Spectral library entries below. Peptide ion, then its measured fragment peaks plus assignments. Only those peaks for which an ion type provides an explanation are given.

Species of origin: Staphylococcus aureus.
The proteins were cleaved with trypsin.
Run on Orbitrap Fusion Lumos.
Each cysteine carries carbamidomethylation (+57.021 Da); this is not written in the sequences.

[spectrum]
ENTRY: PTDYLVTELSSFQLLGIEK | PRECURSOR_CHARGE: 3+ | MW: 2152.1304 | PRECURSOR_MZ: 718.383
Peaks
m/z 120.080 intensidad 100 imm. F
m/z 1121.608 intensidad 72 y10
m/z 446.261 intensidad 52 y4
m/z 590.282 intensidad 46 b5
m/z 276.155 intensidad 42 y2
m/z 689.347 intensidad 39 b6
m/z 559.340 intensidad 39 y5
m/z 1034.580 intensidad 33 y9
m/z 147.113 intensidad 33 y1
m/z 258.144 intensidad 30 y2-H2O
m/z 969.483 intensidad 29 y17-NH3++
m/z 800.481 intensidad 27 y7
m/z 919.422 intensidad 26 b8
m/z 136.076 intensidad 22 imm. Y
m/z 477.195 intensidad 22 b4
m/z 314.131 intensidad 21 b3
m/z 129.101 intensidad 20 y1-H2O
m/z 130.085 intensidad 16 y1-NH3
Assignment confidence: 99%

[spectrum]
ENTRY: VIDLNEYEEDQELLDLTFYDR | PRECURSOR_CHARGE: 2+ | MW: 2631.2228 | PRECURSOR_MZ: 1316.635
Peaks
m/z 814.410 intensidad 100 y6
m/z 175.118 intensidad 83 y1
m/z 1412.718 intensidad 80 y11
m/z 1527.717 intensidad 66 y12
m/z 1656.793 intensidad 62 y13
m/z 1155.600 intensidad 58 y9
m/z 929.434 intensidad 56 y7
m/z 701.326 intensidad 44 y5
m/z 290.145 intensidad 37 y2
m/z 1785.829 intensidad 36 y14
m/z 1042.519 intensidad 36 y8
m/z 328.185 intensidad 35 b3
m/z 1284.630 intensidad 33 y10
m/z 600.280 intensidad 31 y4
m/z 1948.862 intensidad 30 y15
m/z 453.208 intensidad 25 y3
m/z 1395.663 intensidad 23 y11-NH3
m/z 185.164 intensidad 20 a2
m/z 343.160 intensidad 17 int DLN
m/z 684.348 intensidad 16 b6
m/z 213.160 intensidad 15 b2
Assignment confidence: 90%

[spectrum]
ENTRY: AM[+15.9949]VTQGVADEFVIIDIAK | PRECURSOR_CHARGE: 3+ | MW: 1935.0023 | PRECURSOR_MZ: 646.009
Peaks
m/z 672.432 intensidad 100 y6
m/z 771.494 intensidad 80 y7
m/z 120.080 intensidad 57 imm. F
m/z 559.345 intensidad 46 y5
m/z 604.276 intensidad 46 b6
m/z 342.203 intensidad 34 int IID
m/z 219.079 intensidad 32 b2
m/z 703.343 intensidad 26 b7
m/z 918.567 intensidad 26 y8
m/z 218.150 intensidad 23 y2
m/z 331.236 intensidad 17 y3
m/z 129.102 intensidad 16 y1-H2O
m/z 245.077 intensidad 13 int DE
m/z 147.112 intensidad 12 y1
Assignment confidence: 99%